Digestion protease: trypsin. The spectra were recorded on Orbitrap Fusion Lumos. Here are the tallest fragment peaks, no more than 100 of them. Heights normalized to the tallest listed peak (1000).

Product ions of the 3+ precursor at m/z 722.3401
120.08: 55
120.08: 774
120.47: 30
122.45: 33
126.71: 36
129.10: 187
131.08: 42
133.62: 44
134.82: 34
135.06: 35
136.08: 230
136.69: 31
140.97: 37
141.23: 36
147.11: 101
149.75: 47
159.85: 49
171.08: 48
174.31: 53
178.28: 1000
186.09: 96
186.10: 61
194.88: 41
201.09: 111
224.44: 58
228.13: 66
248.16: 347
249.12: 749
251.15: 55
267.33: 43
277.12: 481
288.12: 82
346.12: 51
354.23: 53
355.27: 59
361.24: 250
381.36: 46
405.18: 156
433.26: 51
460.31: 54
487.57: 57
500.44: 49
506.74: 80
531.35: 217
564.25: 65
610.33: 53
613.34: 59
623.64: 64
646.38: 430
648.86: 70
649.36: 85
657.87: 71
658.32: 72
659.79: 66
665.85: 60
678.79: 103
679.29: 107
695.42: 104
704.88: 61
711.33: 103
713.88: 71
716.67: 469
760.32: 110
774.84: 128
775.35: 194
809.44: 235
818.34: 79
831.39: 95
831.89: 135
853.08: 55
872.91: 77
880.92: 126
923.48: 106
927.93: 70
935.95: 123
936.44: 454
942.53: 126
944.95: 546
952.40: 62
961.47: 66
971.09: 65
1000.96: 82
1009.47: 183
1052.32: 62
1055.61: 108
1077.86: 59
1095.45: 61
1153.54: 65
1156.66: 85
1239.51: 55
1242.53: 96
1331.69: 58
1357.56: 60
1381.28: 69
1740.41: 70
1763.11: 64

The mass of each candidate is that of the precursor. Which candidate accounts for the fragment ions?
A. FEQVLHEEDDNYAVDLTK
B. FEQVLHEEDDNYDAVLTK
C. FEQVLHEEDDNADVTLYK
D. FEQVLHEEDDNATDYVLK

B
Count the b and y ions that match: 19 for A, 21 for B, 15 for C and 15 for D.

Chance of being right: 99%
Peak labels: F immonium = 120.08 | y1-H2O = 129.10 | Y immonium = 136.08 | y1 = 147.11 | QV internal = 228.13 | y2 = 248.16 | a2 = 249.12 | LH internal = 251.15 | b2 = 277.12 | y3 = 361.24 | b3 = 405.18 | y4 = 460.31 | b8++ = 506.74 | y5 = 531.35 | b9++ = 564.25 | y6 = 646.38 | b11++ = 678.79 | b11++ 13C = 679.29 | precursor-NH3+++ = 716.67 | b12++ = 760.32 | y13++ = 774.84 | y13++ 13C = 775.35 | y7 = 809.44 | y14++ = 831.39 | y14++ 13C = 831.89 | y15++ = 880.92 | y8 = 923.48 | y16-H2O++ = 935.95 | y16-NH3++ = 936.44 | y16++ = 944.95 | y17++ = 1009.47 | y10 = 1153.54 | b10 = 1242.53